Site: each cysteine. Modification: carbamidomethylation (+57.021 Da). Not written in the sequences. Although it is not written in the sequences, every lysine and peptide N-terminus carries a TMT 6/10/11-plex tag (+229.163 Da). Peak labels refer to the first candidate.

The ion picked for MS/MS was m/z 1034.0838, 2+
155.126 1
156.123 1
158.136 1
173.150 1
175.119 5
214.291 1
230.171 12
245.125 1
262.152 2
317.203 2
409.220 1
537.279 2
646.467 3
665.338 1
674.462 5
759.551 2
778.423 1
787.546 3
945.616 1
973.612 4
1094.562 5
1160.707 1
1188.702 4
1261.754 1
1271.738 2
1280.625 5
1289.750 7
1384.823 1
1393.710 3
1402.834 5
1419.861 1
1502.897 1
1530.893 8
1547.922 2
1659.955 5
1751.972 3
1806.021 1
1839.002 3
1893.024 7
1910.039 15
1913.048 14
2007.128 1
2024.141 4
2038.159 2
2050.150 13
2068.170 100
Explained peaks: 175.119 y1; 230.171 tag ion; 245.125 y2-NH3; 262.152 y2; 317.203 b1; 409.220 y3; 537.279 y4; 646.467 a2; 665.338 y5; 674.462 b2; 759.551 a3; 778.423 y6; 787.546 b3; 945.616 a5; 973.612 b5; 1094.562 y9; 1160.707 a7; 1188.702 b7; 1261.754 a8; 1271.738 b8-H2O; 1280.625 y11; 1289.750 b8; 1384.823 b9-H2O; 1393.710 y12; 1402.834 b9; 1502.897 a10; 1530.893 b10; 1806.021 b12
Top hit: SKLGESQTLQQFSR, probability 0.99
Mods: only the fixed ones
Formula: C84[13C]8H153N23[15N]2O28
Calculated monoisotopic mass: 2066.1526 Da
Error: +0.2 ppm
Intensity explained: 34%
Bonds covered: 11 of 13
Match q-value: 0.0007
Source protein: Spectrin alpha chain, non-erythrocytic 1 (SPTAN1, Q13813)
Protein's organism: Homo sapiens
Neutral mass: 2066.153 Da

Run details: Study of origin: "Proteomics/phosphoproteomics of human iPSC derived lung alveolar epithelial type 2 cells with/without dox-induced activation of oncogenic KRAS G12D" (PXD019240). Material from Homo sapiens was analysed. Sample details: strain: iPSC line with NKX2-1 GFP and SFTPC tdTomato reporters; material: iPSC-derived alveolar epithelial type 2 cells; genotype: doxycycline-inducible KRAS G12D in AAVS1; extract: whole proteome; tmt mix: doxycycline vs vehicle. Peptides were generated by digestion with trypsin. Spectra from Q Exactive HF-X. Fragments with a clear isotope pattern were recalculated as singly charged ions.